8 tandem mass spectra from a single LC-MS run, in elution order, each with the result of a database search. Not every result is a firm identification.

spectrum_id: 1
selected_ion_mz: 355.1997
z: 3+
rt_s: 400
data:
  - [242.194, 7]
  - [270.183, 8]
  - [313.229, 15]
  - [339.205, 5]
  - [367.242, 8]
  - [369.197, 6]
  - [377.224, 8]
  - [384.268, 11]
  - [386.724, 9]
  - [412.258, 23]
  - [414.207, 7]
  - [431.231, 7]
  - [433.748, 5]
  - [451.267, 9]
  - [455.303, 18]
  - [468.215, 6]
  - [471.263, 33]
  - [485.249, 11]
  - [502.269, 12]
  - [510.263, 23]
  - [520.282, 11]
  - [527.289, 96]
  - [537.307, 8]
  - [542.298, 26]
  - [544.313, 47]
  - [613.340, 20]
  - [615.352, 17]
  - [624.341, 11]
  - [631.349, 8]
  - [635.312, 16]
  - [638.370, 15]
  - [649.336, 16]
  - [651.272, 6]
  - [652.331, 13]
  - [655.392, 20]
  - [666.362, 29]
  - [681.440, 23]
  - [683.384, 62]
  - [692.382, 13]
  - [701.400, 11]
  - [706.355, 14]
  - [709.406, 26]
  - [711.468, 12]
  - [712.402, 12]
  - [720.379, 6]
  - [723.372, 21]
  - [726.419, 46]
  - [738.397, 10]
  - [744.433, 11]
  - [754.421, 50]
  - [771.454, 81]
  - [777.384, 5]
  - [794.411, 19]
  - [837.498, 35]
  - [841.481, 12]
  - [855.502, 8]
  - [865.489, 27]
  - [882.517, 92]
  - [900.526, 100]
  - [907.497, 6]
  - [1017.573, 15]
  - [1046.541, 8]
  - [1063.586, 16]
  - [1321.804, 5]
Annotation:
242.19	a_2+
270.18	b_2+
313.23	a_3+
369.20	b_7-NH3++
384.27	a_4+
412.26	b_4+
414.21	int AADR
471.26	int DRAK
510.26	b_5-NH3+
520.28	y_4-NH3+
527.29	b_5+
537.31	y_4+
635.31	y_5-NH3+
652.33	y_5+
655.39	a_6+
666.36	b_6-NH3+
683.38	b_6+
706.36	y_6-NH3+
723.37	y_6+
726.42	a_7+
754.42	b_7+
777.38	y_7-NH3+
794.41	y_7+
865.49	b_8-NH3+
882.52	b_8+
907.50	y_8+
1063.59	p+
Proposed peptide: RLAADRAKY, confident, 99%
Modified residues: none
Formula: C46H78N16O13
Explained intensity: 51%
Measured neutral mass: 1062.577 Da

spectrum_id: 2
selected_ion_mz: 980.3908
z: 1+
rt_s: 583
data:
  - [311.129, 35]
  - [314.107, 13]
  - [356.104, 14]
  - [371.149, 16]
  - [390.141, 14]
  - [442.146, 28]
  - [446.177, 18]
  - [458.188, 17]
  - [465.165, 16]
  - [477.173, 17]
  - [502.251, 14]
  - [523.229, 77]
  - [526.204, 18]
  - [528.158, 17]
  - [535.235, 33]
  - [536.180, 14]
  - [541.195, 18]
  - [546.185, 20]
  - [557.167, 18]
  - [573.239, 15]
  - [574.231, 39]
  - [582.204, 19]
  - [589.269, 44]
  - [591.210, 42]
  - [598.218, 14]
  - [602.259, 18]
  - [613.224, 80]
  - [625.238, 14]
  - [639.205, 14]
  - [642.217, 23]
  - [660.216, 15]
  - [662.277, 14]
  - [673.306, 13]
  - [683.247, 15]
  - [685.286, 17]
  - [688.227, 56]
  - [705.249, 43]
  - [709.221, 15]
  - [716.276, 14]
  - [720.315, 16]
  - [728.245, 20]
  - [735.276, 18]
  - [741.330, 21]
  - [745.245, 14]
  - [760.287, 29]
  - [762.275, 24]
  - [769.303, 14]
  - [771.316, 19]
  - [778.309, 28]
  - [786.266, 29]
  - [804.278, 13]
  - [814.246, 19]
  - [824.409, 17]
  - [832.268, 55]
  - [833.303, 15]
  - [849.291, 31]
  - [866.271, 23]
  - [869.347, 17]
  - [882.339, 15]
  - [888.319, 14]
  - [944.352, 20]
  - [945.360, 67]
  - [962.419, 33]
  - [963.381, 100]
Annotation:
390.14	b_3+
477.17	b_4+
574.23	y_6-NH3+
591.21	b_5+
688.23	b_6-NH3+
705.25	b_6+
720.32	y_7+
745.25	b_7-NH3+
762.28	b_7+
832.27	b_8-NH3+
849.29	b_8+
962.42	p-H2O+
963.38	p-NH3+
Proposed peptide: MEESNNGSL, confident, 99%
Modified residues: none
Formula: C37H61N11O18S
Explained intensity: 30%
Measured neutral mass: 979.384 Da

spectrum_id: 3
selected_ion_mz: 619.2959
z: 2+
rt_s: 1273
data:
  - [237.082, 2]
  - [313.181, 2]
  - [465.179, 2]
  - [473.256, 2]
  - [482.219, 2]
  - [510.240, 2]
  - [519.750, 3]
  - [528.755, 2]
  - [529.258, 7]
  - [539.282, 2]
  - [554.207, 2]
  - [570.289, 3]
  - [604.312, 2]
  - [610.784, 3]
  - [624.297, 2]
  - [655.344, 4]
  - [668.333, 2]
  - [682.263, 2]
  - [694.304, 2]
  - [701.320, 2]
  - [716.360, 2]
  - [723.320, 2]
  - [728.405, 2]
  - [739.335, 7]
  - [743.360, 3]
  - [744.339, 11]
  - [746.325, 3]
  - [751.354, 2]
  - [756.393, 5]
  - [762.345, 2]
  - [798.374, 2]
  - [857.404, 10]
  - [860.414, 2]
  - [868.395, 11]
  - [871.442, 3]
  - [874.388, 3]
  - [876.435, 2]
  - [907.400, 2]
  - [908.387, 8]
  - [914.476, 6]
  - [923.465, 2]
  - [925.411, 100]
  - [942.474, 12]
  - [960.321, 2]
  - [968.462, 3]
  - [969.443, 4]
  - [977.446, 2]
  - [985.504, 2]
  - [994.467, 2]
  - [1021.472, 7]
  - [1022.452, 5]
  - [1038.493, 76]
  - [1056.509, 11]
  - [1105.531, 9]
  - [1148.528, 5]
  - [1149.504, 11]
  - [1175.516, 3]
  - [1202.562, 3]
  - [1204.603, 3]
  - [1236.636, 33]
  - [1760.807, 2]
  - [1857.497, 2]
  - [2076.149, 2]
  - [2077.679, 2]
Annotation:
313.18	b_3+
465.18	y_3-NH3+
482.22	b_5-NH3+
519.75	y_8++
528.76	b_9++
610.78	p-NH3++
655.34	b_6+
728.41	a_7+
739.34	y_5+
756.39	b_7+
868.40	y_6+
907.40	y_7-H2O+
908.39	y_7-NH3+
914.48	a_8+
925.41	y_7+
942.47	b_8+
1021.47	y_8-NH3+
1038.49	y_8+
1056.51	b_9+
1148.53	y_9-H2O+
1149.50	y_9-NH3+
Proposed peptide: AQIGERTWNY, confident, 99%
Modified residues: none
Formula: C55H80N16O17
Explained intensity: 64%
Measured neutral mass: 1236.577 Da

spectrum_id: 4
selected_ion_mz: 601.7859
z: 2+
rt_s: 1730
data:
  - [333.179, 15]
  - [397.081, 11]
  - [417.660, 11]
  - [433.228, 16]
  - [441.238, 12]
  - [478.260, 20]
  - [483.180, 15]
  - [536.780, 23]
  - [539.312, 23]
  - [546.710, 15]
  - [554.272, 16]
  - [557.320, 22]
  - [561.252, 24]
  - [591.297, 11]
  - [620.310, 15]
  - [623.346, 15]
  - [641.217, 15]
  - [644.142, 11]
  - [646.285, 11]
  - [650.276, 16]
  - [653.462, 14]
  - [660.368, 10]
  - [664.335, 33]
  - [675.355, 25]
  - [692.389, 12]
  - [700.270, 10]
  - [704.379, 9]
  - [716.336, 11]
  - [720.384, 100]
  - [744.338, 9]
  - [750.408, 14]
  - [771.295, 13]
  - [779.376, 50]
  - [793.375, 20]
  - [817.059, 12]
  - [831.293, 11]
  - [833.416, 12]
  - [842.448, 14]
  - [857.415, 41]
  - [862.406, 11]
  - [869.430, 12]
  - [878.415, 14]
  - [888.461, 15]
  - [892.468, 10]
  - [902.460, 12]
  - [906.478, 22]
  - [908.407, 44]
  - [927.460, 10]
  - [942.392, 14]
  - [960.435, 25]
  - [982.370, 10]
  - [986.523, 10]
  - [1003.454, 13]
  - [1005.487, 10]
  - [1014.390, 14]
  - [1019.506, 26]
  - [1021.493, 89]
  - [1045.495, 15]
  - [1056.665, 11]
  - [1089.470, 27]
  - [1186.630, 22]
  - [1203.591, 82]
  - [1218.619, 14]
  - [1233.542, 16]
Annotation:
441.24	b_4-NH3+
478.26	int KSVY
483.18	y_3+
539.31	b_5-H2O+
557.32	b_5+
692.39	a_6+
720.38	b_6+
888.46	b_7-H2O+
906.48	b_7+
960.44	y_7+
1003.45	b_8-H2O+
1021.49	b_8+
1089.47	y_8+
Proposed peptide: LEKSVYWDY, confident, 99%
Modified residues: none
Formula: C58H79N11O17
Explained intensity: 31%
Measured neutral mass: 1201.557 Da

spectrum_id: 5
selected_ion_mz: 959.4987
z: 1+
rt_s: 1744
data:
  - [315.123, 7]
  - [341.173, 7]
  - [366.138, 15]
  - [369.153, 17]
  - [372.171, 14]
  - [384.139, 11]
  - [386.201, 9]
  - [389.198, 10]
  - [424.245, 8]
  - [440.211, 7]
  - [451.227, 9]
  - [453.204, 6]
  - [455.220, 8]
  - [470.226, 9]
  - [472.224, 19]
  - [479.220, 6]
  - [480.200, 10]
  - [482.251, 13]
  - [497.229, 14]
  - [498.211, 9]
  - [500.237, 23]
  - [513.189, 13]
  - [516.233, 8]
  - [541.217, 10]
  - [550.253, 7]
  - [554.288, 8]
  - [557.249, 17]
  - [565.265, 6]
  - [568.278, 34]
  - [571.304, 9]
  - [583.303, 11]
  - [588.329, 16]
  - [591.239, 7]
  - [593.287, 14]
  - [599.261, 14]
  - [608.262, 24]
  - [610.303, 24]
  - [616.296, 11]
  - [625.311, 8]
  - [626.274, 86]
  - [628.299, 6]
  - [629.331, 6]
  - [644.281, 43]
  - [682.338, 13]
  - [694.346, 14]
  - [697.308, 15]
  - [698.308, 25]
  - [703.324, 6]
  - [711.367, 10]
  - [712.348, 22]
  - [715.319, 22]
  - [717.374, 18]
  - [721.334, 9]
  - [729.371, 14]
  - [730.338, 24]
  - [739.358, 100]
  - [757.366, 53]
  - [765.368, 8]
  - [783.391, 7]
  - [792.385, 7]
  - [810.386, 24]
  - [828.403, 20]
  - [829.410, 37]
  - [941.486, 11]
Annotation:
315.12	int EQG
372.17	b_3+
386.20	int QGSI
500.24	b_4+
557.25	b_5+
571.30	y_6-NH3+
588.33	y_6+
616.30	a_6+
626.27	b_6-H2O+
644.28	b_6+
717.37	y_7+
729.37	a_7+
739.36	b_7-H2O+
757.37	b_7+
810.39	b_8-H2O+
828.40	b_8+
941.49	p-H2O+
Proposed peptide: LEEQGSIAL, confident, 99%
Modified residues: none
Formula: C41H70N10O16
Explained intensity: 44%
Measured neutral mass: 958.491 Da

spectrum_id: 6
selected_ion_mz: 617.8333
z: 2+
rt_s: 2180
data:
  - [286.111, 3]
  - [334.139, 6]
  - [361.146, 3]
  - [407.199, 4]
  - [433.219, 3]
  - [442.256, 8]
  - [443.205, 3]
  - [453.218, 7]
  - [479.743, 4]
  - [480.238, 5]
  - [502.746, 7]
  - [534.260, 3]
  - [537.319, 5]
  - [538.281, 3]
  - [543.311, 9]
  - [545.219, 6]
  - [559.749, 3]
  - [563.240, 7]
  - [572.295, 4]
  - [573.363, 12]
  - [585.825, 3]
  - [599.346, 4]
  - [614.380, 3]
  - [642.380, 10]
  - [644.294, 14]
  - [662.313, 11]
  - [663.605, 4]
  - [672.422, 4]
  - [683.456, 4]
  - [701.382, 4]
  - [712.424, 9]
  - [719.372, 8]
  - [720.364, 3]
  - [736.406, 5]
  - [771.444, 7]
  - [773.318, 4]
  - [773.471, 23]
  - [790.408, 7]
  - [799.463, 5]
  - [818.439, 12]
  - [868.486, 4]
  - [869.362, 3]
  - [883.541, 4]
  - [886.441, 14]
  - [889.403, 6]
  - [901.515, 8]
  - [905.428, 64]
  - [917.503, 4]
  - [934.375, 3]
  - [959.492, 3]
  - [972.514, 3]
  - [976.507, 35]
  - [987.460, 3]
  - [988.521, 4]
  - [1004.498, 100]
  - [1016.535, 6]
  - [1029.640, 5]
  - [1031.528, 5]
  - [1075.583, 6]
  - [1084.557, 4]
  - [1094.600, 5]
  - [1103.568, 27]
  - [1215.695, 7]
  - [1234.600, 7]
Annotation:
334.14	b_3+
442.26	y_8-H2O++
453.22	b_8++
502.75	b_9++
563.24	b_5+
573.36	y_5+
644.29	b_6-H2O+
662.31	b_6+
672.42	y_6+
773.47	y_7+
790.41	b_7+
901.52	y_8+
905.43	b_8+
976.51	a_9+
987.46	b_9-NH3+
1004.50	b_9+
1075.58	a_10+
1103.57	b_10+
Proposed peptide: GEFQTVKDVVL, confident, 99%
Modified residues: none
Formula: C56H91N13O18
Explained intensity: 61%
Measured neutral mass: 1233.652 Da

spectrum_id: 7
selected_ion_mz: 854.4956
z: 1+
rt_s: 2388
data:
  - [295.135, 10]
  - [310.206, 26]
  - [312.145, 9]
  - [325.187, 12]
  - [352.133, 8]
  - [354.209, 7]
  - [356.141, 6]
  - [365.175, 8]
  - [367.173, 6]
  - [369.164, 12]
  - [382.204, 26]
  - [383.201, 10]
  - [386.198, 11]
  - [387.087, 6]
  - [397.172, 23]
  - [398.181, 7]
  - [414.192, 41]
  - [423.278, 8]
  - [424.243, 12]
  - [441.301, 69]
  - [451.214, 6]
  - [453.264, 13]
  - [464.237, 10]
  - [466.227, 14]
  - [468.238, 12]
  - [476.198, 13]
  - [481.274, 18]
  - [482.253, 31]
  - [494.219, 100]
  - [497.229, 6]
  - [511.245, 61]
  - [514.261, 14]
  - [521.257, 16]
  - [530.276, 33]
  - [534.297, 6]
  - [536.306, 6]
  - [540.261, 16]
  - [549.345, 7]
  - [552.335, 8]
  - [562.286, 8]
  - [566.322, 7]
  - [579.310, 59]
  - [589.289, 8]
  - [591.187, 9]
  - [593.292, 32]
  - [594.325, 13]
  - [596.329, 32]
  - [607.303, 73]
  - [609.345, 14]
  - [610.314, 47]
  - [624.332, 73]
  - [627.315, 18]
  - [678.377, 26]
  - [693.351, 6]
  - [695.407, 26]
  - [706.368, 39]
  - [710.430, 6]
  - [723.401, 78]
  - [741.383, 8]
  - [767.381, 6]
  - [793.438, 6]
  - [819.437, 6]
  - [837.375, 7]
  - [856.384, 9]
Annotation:
310.21	int PIV
325.19	int NPI
382.20	int GNPI
383.20	int GNPI iso1
386.20	a_4+
397.17	b_4-NH3+
398.18	b_4-NH3+ iso1
414.19	b_4+
441.30	y_4+
494.22	b_5-NH3+
511.25	b_5+
596.33	a_6+
607.30	b_6-NH3+
624.33	b_6+
695.41	a_7+
706.37	b_7-NH3+
723.40	b_7+
Proposed peptide: LEGNPIVL, likely, 75% / LGDQPLVL, unlikely, 15%
Measured neutral mass: 853.488 Da

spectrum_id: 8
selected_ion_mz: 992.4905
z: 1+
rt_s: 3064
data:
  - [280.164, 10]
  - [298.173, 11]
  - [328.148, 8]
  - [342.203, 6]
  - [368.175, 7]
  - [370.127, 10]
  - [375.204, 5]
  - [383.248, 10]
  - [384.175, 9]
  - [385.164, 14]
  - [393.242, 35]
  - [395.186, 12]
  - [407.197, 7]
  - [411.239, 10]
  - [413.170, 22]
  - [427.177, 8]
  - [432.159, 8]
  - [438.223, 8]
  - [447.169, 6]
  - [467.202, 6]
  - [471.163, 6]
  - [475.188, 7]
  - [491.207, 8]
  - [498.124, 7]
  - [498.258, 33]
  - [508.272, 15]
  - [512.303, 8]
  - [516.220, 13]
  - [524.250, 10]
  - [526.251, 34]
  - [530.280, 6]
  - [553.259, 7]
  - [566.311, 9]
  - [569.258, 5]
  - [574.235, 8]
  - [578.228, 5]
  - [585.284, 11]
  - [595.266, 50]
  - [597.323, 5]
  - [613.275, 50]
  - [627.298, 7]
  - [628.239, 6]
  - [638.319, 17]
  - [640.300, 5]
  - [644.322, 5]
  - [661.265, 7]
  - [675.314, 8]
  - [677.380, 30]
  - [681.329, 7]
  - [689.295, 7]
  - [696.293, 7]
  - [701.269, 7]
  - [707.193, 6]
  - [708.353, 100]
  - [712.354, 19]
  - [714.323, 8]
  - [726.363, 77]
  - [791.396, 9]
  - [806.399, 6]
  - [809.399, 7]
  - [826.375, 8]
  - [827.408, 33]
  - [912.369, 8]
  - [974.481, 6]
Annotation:
280.16	int PLS-H2O
298.17	int PLS
385.16	a_4+
413.17	b_4+
498.26	a_5+
512.30	int PLSIT
526.25	b_5+
585.28	a_6+
595.27	b_6-H2O+
613.28	b_6+
677.38	y_6+
708.35	b_7-H2O+
726.36	b_7+
809.40	b_8-H2O+
827.41	b_8+
974.48	p-H2O+
Proposed peptide: AEDPLSITF, confident, 99%
Modified residues: none
Formula: C45H69N9O16
Explained intensity: 55%
Measured neutral mass: 991.483 Da

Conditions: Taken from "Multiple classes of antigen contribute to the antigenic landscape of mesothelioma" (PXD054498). Sample source (organism): Homo sapiens. Recorded for this sample: material: pleural effusion cells; clinical group: epithelioid malignant pleural mesothelioma; extract: HLA class I peptides (W6/32 immunoprecipitation). A protease was not used on the sample before the peptides were measured. Acquisition was done on Bruker Daltonics timsTOF series.